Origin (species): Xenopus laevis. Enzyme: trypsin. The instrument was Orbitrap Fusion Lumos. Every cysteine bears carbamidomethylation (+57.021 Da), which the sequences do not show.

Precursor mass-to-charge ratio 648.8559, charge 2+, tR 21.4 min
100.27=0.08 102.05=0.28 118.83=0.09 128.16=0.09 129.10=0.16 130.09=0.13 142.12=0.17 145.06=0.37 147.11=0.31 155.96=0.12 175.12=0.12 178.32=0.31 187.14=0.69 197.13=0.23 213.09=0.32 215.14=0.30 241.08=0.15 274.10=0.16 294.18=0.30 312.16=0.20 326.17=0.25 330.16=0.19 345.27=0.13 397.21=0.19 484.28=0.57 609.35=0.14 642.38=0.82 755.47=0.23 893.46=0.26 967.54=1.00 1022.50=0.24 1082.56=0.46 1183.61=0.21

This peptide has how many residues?
12 residues.

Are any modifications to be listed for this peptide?
No modifications to list.

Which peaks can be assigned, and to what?
102.05,imm. E
129.10,y1-H2O
130.09,y1-NH3
147.11,y1
187.14,a2
197.13,b2-H2O
213.09,internal DP
215.14,b2
312.16,b3-H2O
326.17,internal PDL
330.16,b3
397.21,internal PVAE
484.28,y9^2
642.38,y6
755.47,y7
967.54,y9
1082.56,y10
1183.61,y11

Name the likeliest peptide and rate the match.
ITDPDLPVAEVK 99%